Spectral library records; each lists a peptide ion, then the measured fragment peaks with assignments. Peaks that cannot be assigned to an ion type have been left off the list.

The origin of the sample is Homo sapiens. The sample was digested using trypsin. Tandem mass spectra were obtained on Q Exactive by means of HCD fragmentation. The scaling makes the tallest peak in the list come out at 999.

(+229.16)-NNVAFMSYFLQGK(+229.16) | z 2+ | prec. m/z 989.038
120.081|75 <imm. F>;
230.170|999 <intact tag>;
316.219|124 <a1>;
344.213|410 <b1>;
376.276|292 <y1>;
430.261|229 <a2>;
433.298|599 <y2>;
458.256|870 <b2>;
529.330|535 <a3>;
544.330|132 <y3-NH3>;
557.325|591 <b3>;
561.356|439 <y3>;
600.366|75 <a4>;
628.362|639 <b4>;
674.441|355 <y4>;
747.434|122 <a5>;
775.431|520 <b5>;
821.509|291 <y5>;
906.472|289 <b6>;
975.488|98 <b7-H2O>;
980.526|119 <p-NH3++>;
984.574|122 <y6>;
993.503|246 <b7>;
1071.604|278 <y7>;
1128.572|76 <a8>;
1138.558|125 <b8-H2O>;
1156.567|178 <b8>;
1202.649|118 <y8>;
1303.638|174 <b9>;
1349.716|182 <y9>;
1416.719|106 <b10>;
1420.757|202 <y10>
Assignment confidence: high

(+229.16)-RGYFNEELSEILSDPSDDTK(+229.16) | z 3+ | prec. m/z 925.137
185.092|60 <int PS>;
217.082|83 <int SE>;
230.170|340 <intact tag>;
376.276|300 <y1>;
415.146|63 <int DPSD>;
434.237|70 <b5++>;
446.234|131 <y6++>;
477.323|608 <y2>;
498.758|136 <b6++>;
563.280|543 <b7++>;
592.350|306 <y3>;
619.822|285 <b8++>;
654.332|248 <b9-H2O++>;
663.339|317 <b9++>;
707.378|174 <y4>;
718.854|266 <b10-H2O++>;
727.859|771 <b10++>;
784.401|185 <b11++>;
794.409|274 <y5>;
873.451|102 <y6-H2O>;
891.462|999 <y6>;
941.972|65 <b14++>;
996.510|80 <b6>;
1006.489|108 <y7>;
1093.521|222 <y8>;
1097.559|54 <a7>;
1108.525|52 <b7-NH3>;
1125.551|187 <b7>;
1206.605|105 <y9>;
1426.713|136 <a10>;
1454.712|264 <b10>
Assignment confidence: high

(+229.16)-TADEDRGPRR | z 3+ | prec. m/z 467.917
157.108|93 <y1-H2O>;
175.119|973 <y1>;
230.169|371 <intact tag>;
312.688|113 <y5-NH3++>;
321.201|113 <y5++>;
331.218|119 <b1>;
434.231|89 <y7-H2O++>;
434.721|77 <y7-NH3++>;
459.228|78 <b6++>;
461.913|87 <p-H2O+++>;
462.243|288 <p-NH3+++>;
517.283|999 <b3>;
605.800|75 <b9-NH3++>;
614.312|89 <b9++>;
646.320|103 <b4>;
761.350|351 <b5>
Assignment confidence: high